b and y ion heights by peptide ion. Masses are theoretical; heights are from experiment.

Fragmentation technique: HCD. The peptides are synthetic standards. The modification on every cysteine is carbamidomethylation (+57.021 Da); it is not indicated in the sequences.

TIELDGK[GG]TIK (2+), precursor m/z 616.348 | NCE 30
147.113|0.070 "y(1)"
215.139|0.490 "b(2)"
260.197|0.020 "y(2)"
344.182|0.200 "b(3)"
361.245|0.050 "y(3)"
444.761|0.020 "y(7)++"
457.266|0.020 "b(4)"
509.282|0.040 "y(8)++"
565.824|0.020 "y(9)++"
572.293|0.010 "b(5)"
603.382|0.020 "y(4)"
629.314|0.030 "b(6)"
660.404|0.240 "y(5)"
775.431|0.370 "y(6)"
871.452|0.040 "b(7)"
888.515|0.390 "y(7)"
1017.557|1.000 "y(8)"
1130.642|0.010 "y(9)"

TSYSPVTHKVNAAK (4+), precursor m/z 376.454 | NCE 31
147.113|0.560 "y(1)"
189.087|0.360 "b(2)"
218.150|0.250 "y(2)"
256.489|0.030 "y(7)+++"
289.187|0.130 "y(3)"
315.700|0.030 "y(6)++"
352.150|0.030 "b(3)"
355.545|0.450 "y(10)+++"
384.230|0.620 "y(7)++"
384.556|0.040 "y(11)+++"
403.230|0.270 "y(4)"
434.754|0.790 "y(8)++"
439.182|0.130 "b(4)"
484.288|0.510 "y(9)++"
502.298|0.520 "y(5)"
532.814|1.000 "y(10)++"
576.330|0.720 "y(11)++"
630.393|0.660 "y(6)"
767.452|0.360 "y(7)"
868.500|0.500 "y(8)"
967.568|0.130 "y(9)"

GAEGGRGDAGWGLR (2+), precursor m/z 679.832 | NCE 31
129.066|0.110 "b(2)"
175.119|0.410 "y(1)"
258.108|0.020 "b(3)"
288.203|0.030 "y(2)"
345.224|0.100 "y(3)"
528.253|0.120 "b(6)"
531.304|0.030 "y(4)"
536.234|0.040 "b(12)++"
551.281|0.830 "y(11)++"
588.325|0.120 "y(5)"
615.802|0.020 "y(12)++"
659.362|1.000 "y(6)"
700.301|0.850 "b(8)"
771.338|0.030 "b(9)"
774.389|0.060 "y(7)"
828.359|0.080 "b(10)"
831.411|0.240 "y(8)"
1014.439|0.160 "b(11)"
1071.460|0.200 "b(12)"
1184.544|0.190 "b(13)"

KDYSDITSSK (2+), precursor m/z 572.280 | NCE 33
147.113|0.200 "y(1)"
234.145|0.290 "y(2)"
244.129|0.170 "b(2)"
321.177|0.310 "y(3)"
407.193|0.090 "b(3)"
422.225|0.400 "y(4)"
450.719|0.020 "y(8)++"
494.225|0.020 "b(4)"
535.309|0.250 "y(5)"
609.251|0.160 "b(5)"
650.336|0.140 "y(6)"
722.336|0.110 "b(6)"
737.368|0.360 "y(7)"
823.383|0.060 "b(7)"
900.431|0.600 "y(8)"
910.415|0.060 "b(8)"
997.447|0.130 "b(9)"
1015.458|1.000 "y(9)"

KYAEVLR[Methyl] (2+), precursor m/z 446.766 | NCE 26
189.135|0.090 "y(1)"
292.166|0.070 "b(2)"
302.219|0.030 "y(2)"
363.203|0.020 "b(3)"
382.719|0.010 "y(6)++"
401.287|0.080 "y(3)"
530.330|0.150 "y(4)"
601.367|0.870 "y(5)"
764.430|1.000 "y(6)"